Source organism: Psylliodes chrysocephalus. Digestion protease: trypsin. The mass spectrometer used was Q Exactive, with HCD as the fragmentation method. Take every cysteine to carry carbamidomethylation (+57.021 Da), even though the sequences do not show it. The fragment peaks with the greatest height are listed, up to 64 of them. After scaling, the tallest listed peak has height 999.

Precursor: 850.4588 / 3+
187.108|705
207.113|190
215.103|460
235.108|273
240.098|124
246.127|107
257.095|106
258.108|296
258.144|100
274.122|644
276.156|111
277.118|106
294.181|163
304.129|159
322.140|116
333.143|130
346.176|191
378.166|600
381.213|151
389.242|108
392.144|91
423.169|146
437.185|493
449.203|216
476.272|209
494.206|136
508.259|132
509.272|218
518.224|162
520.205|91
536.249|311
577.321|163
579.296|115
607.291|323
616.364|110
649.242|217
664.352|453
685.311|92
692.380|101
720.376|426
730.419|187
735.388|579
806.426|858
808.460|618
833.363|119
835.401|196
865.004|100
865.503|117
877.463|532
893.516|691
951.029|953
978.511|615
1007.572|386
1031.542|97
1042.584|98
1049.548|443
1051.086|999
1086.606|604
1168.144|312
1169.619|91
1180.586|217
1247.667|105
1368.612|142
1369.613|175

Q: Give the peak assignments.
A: y2 = 294.181 | y3 = 381.213 | y5 = 509.272 | y12(2+) = 616.364 | y14(2+) = 730.419 | y16(2+) = 808.460 | y17(2+) = 865.004 | y18(2+) = 893.516 | y19(2+) = 951.029 | y20(2+) = 1007.572 | y21(2+) = 1051.086 | y22(2+) = 1086.606 | y23(2+) = 1168.144 | b2 = 215.103 | b3 = 378.166 | b4 = 449.203 | b5-18 = 518.224 | a2 = 187.108 | YA-28 internal = 207.113 | YA internal = 235.108 | YAS-18 internal = 304.129 | YAS internal = 322.140 | y17(2+) M+1 = 865.503

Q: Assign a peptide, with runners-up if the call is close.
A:
  DVYASIDGLGVLDRPLAATIGASFK | 99%
Likely also present: LCYVALDFEQEMATAAASTSLEK [z=3] - b2 = 274.122 | y2 = 276.156 | y3 = 389.242 | b3 = 437.185 | y4 = 476.272 | y5 = 577.321 | b5 = 607.291 | y6 = 664.352 | b6 = 720.376 | y7 = 735.388 | y8 = 806.426 | b7 = 835.401 | y9 = 877.463 | y10 = 978.511 | y11 = 1049.548 | y12 = 1180.586 | b11 = 1368.612